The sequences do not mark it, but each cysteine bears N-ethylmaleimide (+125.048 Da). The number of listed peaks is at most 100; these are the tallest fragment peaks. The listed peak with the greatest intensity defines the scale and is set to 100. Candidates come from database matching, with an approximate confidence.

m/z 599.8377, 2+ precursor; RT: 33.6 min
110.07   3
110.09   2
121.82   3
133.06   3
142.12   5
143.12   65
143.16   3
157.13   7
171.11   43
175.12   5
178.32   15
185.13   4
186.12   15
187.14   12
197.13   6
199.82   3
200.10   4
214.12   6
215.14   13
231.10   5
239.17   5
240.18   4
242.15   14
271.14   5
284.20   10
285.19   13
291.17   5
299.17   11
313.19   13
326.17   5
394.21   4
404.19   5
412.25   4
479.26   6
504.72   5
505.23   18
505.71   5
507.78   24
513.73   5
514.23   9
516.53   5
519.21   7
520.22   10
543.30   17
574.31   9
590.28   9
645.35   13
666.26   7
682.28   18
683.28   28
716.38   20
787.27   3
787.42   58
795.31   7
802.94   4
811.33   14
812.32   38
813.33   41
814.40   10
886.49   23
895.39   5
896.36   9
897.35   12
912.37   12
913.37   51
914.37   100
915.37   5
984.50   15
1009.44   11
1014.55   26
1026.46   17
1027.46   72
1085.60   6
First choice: IAGAVAAAHYVR
Match confidence: very strong
Modified residues: none; Molecular formula: C54H87N17O14; Bond coverage: 9 of 11; Cleavage: one end was not made by the enzyme; Residues the ladder does not order: H9-V11
Explained peaks: 110.07 [imm H]; 157.13 [a2]; 175.12 [y1]; 185.13 [b2]; 200.10 [int. AGA]; 214.12 [int. AAA]; 242.15 [b3]; 285.19 [a4]; 299.17 [int. AGAV]; 313.19 [b4]; 394.21 [y7++]; 412.25 [b5]; 479.26 [y9++]; 507.78 [y10++]; 543.30 [y11++]; 574.31 [y4]; 645.35 [y5]; 716.38 [y6]; 787.42 [y7]; 886.49 [y8]; 1014.55 [y10]

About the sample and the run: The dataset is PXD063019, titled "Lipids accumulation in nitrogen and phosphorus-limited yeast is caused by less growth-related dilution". Species listed for the study: Yarrowia lipolytica and Rhodotorula toruloides. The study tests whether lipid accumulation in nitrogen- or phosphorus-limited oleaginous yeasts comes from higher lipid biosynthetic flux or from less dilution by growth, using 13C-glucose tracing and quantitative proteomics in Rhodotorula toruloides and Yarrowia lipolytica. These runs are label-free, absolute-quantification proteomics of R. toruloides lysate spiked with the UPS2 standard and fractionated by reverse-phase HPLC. Experimental condition: strain: IFO0880; material: cells; method: label-free data-dependent acquisition, Orbitrap Fusion Lumos. Digestion of the proteins employed trypsin. Fragmentation was done with HCD.